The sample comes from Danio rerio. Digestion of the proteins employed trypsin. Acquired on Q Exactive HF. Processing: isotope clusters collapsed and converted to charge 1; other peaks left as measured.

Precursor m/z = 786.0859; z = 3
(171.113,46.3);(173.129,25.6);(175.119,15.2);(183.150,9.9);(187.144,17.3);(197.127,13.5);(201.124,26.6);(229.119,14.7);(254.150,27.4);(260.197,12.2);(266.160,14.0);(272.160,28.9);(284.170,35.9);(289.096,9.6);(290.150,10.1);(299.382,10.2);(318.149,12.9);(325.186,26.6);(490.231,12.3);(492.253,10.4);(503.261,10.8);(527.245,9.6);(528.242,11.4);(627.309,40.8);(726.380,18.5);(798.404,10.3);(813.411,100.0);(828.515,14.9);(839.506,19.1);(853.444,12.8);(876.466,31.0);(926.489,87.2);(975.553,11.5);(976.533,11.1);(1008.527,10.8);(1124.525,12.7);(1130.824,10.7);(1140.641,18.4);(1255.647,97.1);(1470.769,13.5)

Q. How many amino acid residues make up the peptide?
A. A total of 22 residues.

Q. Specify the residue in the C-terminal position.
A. K, lysine.

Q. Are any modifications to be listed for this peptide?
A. Yes. On the peptide: oxidation on M5.

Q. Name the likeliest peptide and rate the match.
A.
1) AVTAM[+15.9949]GILNTIDTLLSVVEDHK (prob. 99%)

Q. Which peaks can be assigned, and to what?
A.
ion	m/z
y7	813.411
y11	1255.647
y8	926.489
b2	171.113
y5	627.309
y2	284.170
b3	272.160
b3-H2O	254.150
internal VT	201.124
b4-H2O	325.186
internal VT-CO	173.129
y6	726.380
y10	1140.641
internal ID	229.119
y2-H2O	266.160
internal M[+15.9949]GI	318.149
b5	490.231
y4	528.242

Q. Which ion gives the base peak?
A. m/z 813.411 is labelled y7, which refers to the last 7 residues (SVVEDHK), charge 1+.

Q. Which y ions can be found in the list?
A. y2, y4, y5, y6, y7, y8, y10 and y11.

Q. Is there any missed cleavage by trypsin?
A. No.

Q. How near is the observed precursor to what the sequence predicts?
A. The m/z calculates to 786.0858, so the error is +0.1 ppm.